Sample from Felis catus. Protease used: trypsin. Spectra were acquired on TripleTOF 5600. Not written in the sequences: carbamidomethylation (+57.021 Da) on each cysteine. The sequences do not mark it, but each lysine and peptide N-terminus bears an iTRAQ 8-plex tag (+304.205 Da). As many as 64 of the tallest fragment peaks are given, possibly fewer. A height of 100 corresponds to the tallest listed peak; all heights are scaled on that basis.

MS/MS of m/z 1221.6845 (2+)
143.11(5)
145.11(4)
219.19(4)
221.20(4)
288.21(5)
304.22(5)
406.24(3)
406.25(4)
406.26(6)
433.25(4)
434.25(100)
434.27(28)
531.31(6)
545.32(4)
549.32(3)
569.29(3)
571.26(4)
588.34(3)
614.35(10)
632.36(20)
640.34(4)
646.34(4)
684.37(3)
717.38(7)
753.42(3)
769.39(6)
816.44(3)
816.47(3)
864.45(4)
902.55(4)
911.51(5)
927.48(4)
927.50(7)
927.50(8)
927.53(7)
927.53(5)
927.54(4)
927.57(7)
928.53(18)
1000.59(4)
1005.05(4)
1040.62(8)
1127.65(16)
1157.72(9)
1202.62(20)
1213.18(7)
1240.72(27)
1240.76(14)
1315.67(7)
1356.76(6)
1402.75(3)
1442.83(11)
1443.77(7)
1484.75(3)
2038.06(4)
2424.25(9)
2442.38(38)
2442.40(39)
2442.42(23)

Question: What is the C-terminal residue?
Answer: Residue: arginine (R).

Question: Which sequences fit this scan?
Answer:
1) EPTPSIASDISLPIATQELR (secure)

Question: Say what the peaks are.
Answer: 406.26 = a1, 434.25 = b1, 531.31 = b2, 614.35 = b3-H2O, 632.36 = b3, 646.34 = y5, 717.38 = y6, 816.44 = b5, 911.51 = b6-H2O, 927.53 = y8, 1005.05 = y19++, 1040.62 = y9, 1127.65 = y10, 1202.62 = b9, 1213.18 = prec-NH3++, 1240.72 = y11, 1402.75 = b11

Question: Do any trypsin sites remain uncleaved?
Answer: Zero.

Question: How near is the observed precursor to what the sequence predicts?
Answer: Compared with the calculated m/z (1221.6733), the error amounts to +9.2 ppm.

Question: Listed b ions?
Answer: b1, b2, b3, b5, b9 and b11.